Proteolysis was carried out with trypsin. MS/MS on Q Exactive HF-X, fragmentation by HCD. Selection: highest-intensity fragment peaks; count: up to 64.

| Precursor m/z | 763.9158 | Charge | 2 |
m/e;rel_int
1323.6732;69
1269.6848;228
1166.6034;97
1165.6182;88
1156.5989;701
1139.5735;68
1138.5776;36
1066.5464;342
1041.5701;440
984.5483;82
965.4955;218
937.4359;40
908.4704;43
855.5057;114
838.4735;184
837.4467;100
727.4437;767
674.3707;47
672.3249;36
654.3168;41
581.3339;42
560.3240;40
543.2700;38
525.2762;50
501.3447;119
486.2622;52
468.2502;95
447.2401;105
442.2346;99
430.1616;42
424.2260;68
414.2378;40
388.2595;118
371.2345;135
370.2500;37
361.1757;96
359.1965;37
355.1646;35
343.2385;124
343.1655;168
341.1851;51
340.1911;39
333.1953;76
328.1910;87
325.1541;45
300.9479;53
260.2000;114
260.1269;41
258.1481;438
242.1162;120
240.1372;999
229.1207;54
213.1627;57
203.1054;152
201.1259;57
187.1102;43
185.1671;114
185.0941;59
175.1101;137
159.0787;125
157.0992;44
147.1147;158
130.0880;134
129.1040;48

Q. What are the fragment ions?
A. 147.11 -> y1, 260.20 -> y2, 388.26 -> y3, 501.34 -> y4, 727.44 -> y6, 855.51 -> y7, 984.55 -> y8, 1041.57 -> y9, 1156.60 -> y10, 1269.68 -> y11, 159.08 -> b2, 258.15 -> b3, 371.23 -> b4, 486.26 -> b5, 672.32 -> b7, 1139.57 -> b11, 129.10 -> y1-H2O, 130.09 -> y1-NH3, 370.25 -> y3-H2O, 838.47 -> y7-NH3, 1138.58 -> y10-H2O, 240.14 -> b3-H2O, 468.25 -> b5-H2O, 525.28 -> b6-H2O, 654.32 -> b7-H2O, 343.24 -> a4, 185.17 -> VI-CO internal, 187.11 -> SV internal, 201.13 -> ID-CO internal, 213.16 -> VI internal, 229.12 -> ID internal, 328.19 -> VID internal, 340.19 -> PEL internal, 355.16 -> EQP internal, 430.16 -> DGEQ internal, 581.33 -> PELQL internal

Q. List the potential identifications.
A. ASVIDGEQPELQLK - 0.99
Probably mixed in: TTGTVTGAYNLNWK/2 at m/z 763.39, with 203.11 -> b2, 260.13 -> b3, 333.20 -> y2, 361.18 -> b4, 447.24 -> y3, 560.32 -> y4, 674.37 -> y5, 908.47 -> y7, 965.50 -> y8, 1066.55 -> y9, 1165.62 -> y10